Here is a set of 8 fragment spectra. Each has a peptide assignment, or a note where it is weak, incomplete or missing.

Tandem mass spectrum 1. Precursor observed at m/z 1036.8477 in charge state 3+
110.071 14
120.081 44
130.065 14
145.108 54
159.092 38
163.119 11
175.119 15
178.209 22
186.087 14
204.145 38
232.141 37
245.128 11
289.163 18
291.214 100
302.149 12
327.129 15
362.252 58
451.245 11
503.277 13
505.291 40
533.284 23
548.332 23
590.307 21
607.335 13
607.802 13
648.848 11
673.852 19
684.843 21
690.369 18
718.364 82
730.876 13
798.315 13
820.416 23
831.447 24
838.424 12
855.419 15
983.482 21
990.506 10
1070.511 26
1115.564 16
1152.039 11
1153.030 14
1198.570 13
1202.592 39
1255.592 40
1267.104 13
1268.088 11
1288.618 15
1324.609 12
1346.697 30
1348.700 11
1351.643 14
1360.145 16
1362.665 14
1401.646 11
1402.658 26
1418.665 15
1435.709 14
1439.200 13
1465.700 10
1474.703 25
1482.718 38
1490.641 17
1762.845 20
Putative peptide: no confident match
Precursor neutral mass: 3107.521 Da

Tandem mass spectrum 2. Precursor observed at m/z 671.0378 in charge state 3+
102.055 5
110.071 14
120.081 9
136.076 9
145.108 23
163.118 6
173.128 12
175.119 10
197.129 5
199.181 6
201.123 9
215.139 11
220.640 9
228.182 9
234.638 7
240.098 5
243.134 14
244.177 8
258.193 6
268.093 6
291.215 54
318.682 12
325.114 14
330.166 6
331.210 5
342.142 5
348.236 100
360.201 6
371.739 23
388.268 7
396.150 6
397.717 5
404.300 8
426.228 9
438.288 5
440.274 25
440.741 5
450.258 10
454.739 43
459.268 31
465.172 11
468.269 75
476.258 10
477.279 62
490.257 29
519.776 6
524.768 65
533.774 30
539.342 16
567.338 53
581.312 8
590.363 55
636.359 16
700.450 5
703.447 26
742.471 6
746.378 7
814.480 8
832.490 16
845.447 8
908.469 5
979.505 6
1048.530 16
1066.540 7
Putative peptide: [iTRAQ4plex]-VSHVS[Dehydrated]TGGGASLELLEGK[iTRAQ4plex]
Reliability: very likely
Next best: [iTRAQ4plex]-VSHVST[Dehydrated]GGGASLELLEGK[iTRAQ4plex] [long shot]
Precursor neutral mass: 2010.092 Da
Fragment assignments (best match):
mz,ion
102.055,E immonium
110.071,H immonium
145.108,cleaved tag
173.128,int. SL-CO
201.123,int. SL
215.139,int. LE-CO
234.638,b3^2+
243.134,int. LE
244.177,b1
291.215,y1
318.682,b5^2+
330.166,int. SLE
331.210,b2
348.236,y2
360.201,b6-H2O^2+
397.717,b7^2+
426.228,b8^2+
440.274,a3
450.258,b3-H2O
454.739,b9^2+
459.268,y3-H2O
468.269,b3
477.279,y3
490.257,b10^2+
524.768,b11-H2O^2+
533.774,b11^2+
539.342,a4
567.338,b4
581.312,b12-H2O^2+
590.363,y4
636.359,b5
703.447,y5
814.480,y6-H2O
832.490,y6
908.469,b9
979.505,b10
1048.530,b11-H2O
1066.540,b11

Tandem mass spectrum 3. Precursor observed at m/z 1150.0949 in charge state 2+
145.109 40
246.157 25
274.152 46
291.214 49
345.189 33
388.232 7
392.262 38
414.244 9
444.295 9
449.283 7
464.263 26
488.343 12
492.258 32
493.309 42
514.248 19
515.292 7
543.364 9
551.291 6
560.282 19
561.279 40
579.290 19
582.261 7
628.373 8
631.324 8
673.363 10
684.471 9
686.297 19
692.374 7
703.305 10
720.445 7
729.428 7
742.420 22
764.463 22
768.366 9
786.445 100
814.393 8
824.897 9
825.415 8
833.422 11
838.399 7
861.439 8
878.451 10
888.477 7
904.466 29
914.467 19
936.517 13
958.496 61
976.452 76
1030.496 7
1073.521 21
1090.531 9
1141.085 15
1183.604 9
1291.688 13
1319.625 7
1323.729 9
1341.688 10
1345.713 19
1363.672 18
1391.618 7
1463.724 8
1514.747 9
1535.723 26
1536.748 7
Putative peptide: [iTRAQ4plex]-EAFSLFDK[iTRAQ4plex]DGDGTITTK[iTRAQ4plex] with a sodium ion in place of a proton (+21.982 Da); the site is not settled
Reliability: very likely
Precursor neutral mass: 2298.175 Da
Fragment assignments:
mz,ion
145.109,cleaved tag
246.157,a1
274.152,b1
291.214,y1
345.189,b2
388.232,int. K[iTRAQ4plex]D
392.262,y2
464.263,a3
492.258,b3
493.309,y3
551.291,a4
560.282,int. K[iTRAQ4plex]DGD
561.279,b4-H2O
579.290,b4
582.261,int. D[Cation:Na]K[iTRAQ4plex]DG
692.374,b5
764.463,y6
768.366,b11^2+
838.399,b13-H2O^2+
904.466,y14^2+
936.517,y8
976.452,b7
1141.085,precursor-H2O^2+
1323.729,y10
1363.672,b9
1535.723,b11

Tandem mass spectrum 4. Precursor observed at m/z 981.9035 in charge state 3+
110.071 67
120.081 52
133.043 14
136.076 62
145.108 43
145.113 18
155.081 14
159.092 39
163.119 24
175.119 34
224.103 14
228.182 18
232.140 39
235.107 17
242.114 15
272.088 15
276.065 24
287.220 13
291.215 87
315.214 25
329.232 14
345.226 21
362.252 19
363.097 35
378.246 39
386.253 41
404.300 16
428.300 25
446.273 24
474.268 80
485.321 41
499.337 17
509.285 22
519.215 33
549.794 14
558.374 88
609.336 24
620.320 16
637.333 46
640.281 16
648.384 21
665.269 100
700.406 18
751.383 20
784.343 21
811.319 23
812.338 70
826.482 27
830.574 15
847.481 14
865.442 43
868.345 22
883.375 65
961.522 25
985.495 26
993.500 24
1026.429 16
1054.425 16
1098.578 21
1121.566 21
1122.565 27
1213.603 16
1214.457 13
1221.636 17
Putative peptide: [iTRAQ4plex]-ALGISNFNHFQIERLLN[Deamidated]K[iTRAQ4plex]PGLK[iTRAQ4plex] as its M+1 isotope
Reliability: toss-up
Next best: [iTRAQ4plex]-ALGISNFNHFQ[Deamidated]IERLLNK[iTRAQ4plex]PGLK[iTRAQ4plex] as its M+1 isotope [long shot]; [iTRAQ4plex]-ALGISNFNHFQIERLLNK[iTRAQ4plex]PGLK[iTRAQ4plex] as its M+2 isotope [long shot]
Precursor neutral mass: 2942.689 Da (M+1 peak)
Fragment assignments (best match):
mz,ion
110.071,H immonium
120.081,F immonium
145.108,cleaved tag
291.215,y1
329.232,b2
386.253,b3
404.300,y2
499.337,b4
549.794,b9^2+
558.374,y4
700.406,b6
830.574,y5
847.481,b7
961.522,b8
1098.578,b9

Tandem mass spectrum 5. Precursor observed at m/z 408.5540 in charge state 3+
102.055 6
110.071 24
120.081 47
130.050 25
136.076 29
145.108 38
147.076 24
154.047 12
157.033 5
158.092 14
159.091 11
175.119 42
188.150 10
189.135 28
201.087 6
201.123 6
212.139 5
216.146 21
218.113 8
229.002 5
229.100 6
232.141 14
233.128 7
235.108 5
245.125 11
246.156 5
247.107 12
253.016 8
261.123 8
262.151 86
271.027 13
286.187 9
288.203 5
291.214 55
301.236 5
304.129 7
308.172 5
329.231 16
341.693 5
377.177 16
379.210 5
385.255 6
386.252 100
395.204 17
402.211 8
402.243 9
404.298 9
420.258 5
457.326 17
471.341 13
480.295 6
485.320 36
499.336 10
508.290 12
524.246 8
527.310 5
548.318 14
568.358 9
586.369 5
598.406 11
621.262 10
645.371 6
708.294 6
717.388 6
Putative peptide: [iTRAQ4plex]-ALGLSNFN[Deamidated]SR
Reliability: near certain
Precursor neutral mass: 1222.640 Da
Fragment assignments:
mz,ion
120.081,F immonium
145.108,cleaved tag
158.092,y1-NH3
175.119,y1
188.150,a1
201.123,int. LS
216.146,b1
245.125,y2-NH3
262.151,y2
301.236,a2
329.231,b2
377.177,y3
386.252,b3
471.341,a4
499.336,b4
524.246,y4
568.358,b5-H2O
586.369,b5
621.262,y5-NH3
708.294,y6-NH3

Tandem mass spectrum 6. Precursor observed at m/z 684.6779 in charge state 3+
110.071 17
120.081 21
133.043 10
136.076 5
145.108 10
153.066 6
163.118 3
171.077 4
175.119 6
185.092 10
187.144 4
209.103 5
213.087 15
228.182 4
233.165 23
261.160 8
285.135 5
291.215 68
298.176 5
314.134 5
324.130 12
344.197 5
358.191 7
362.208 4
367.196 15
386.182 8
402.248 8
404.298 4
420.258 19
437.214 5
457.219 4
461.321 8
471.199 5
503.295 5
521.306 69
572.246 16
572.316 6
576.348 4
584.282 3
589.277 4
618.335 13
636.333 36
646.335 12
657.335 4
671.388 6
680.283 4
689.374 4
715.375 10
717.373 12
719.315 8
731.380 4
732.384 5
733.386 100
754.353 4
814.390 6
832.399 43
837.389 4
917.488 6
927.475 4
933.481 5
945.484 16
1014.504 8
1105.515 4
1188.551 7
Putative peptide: LFTFHADIC[Carbamidomethyl]TLPDTEK[iTRAQ4plex]
Reliability: near certain
Precursor neutral mass: 2051.012 Da
Fragment assignments:
mz,ion
110.071,H immonium
120.081,F immonium
133.043,C(cam) immonium
145.108,cleaved tag
185.092,int. PD-CO
209.103,int. HA
213.087,int. PD
233.165,a2
261.160,b2
285.135,int. FH
291.215,y1
314.134,int. PDT
324.130,int. HAD
344.197,b3-H2O
358.191,y5-H2O^2+
362.208,b3
367.196,y5^2+
386.182,int. TFH
402.248,y2-H2O
420.258,y2
437.214,int. HADI
457.219,int. TFHA
471.199,int. FHAD
503.295,y3-H2O
521.306,y3
636.333,y4
646.335,b5
689.374,a6
715.375,y5-H2O
717.373,b6
733.386,y5
814.390,b7-H2O
832.399,b7
917.488,a8
927.475,b8-H2O
945.484,b8
1105.515,b9
1188.551,b10-H2O

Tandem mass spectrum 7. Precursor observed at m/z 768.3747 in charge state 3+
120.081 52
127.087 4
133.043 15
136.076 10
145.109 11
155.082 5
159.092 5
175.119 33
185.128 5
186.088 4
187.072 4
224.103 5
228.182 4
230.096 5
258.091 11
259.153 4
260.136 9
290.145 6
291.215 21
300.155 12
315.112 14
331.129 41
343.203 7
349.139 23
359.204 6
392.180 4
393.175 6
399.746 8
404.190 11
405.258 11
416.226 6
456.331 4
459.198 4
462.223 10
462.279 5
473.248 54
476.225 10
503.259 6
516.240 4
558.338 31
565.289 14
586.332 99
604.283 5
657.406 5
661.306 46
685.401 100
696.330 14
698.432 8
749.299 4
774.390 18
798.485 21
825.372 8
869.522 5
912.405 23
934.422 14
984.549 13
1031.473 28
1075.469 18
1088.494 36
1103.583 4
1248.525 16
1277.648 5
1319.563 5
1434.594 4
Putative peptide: [iTRAQ4plex]-DVGGIVLAN[Deamidated]AC[Carbamidomethyl]GPC[Carbamidomethyl]IGQWDR
Reliability: near certain
Precursor neutral mass: 2302.102 Da
Fragment assignments:
mz,ion
127.087,int. GP-CO
133.043,C(cam) immonium
145.109,cleaved tag
155.082,int. GP
159.092,W immonium
175.119,y1
185.128,int. LA
186.088,int. GQ
187.072,int. AN[Deamidated]
230.096,int. PC[Carbamidomethyl]-CO
258.091,int. PC[Carbamidomethyl]
260.136,b1
290.145,y2
300.155,int. LAN[Deamidated]
315.112,int. C[Carbamidomethyl]GP
359.204,b2
416.226,b3
459.198,y3-NH3
473.248,b4
476.225,y3
516.240,y8^2+
558.338,a5
586.332,b5
604.283,y4
657.406,a6
661.306,y5
685.401,b6
774.390,y6
798.485,b7
869.522,b8
934.422,y7
984.549,b9
1031.473,y8
1088.494,y9
1248.525,y10
1319.563,y11
1434.594,y12

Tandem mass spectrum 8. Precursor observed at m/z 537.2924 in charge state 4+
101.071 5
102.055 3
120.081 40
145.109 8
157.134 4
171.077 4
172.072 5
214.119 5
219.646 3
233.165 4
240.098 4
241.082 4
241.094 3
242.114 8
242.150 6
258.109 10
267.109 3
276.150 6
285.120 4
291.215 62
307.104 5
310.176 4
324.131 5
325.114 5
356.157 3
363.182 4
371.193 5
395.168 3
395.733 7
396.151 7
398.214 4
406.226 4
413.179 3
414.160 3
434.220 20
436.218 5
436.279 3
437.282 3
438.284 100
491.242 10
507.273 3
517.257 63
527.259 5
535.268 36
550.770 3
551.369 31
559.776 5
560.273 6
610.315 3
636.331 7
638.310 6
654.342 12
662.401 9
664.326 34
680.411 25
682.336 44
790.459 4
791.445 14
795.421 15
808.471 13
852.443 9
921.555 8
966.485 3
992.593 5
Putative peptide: [iTRAQ4plex]-MSATFIGNSTAIQELFK[iTRAQ4plex]
Reliability: likely
Next best: [iTRAQ4plex]-MASTFIGNSTAIQELFK[iTRAQ4plex] [long shot]
Precursor neutral mass: 2145.140 Da
Fragment assignments (best match):
mz,ion
101.071,Q immonium
102.055,E immonium
120.081,F immonium
145.109,cleaved tag
172.072,int. GN
219.646,y2^2+
240.098,int. QE-H2O
242.150,int. IQ
258.109,int. QE
276.150,b1
291.215,y1
363.182,b2
371.193,int. IQE
395.733,y5-H2O^2+
406.226,a3
434.220,b3
438.284,y2
507.273,a4
517.257,b4-H2O
535.268,b4
551.369,y3
654.342,a5
662.401,y4-H2O
664.326,b5-H2O
680.411,y4
682.336,b5
790.459,y5-H2O
791.445,y5-NH3
795.421,b6
808.471,y5
852.443,b7
921.555,y6
966.485,b8
992.593,y7

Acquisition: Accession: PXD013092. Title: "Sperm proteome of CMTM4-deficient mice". This one is from Mus musculus. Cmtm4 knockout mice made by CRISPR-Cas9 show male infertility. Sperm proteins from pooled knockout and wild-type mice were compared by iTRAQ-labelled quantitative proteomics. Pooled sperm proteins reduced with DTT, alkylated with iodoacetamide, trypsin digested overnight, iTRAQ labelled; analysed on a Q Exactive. Sample conditions: material: sperm; itraq mix: Cmtm4 knockout and wild type. Digestion of the proteins employed trypsin. MS instrument: Q Exactive.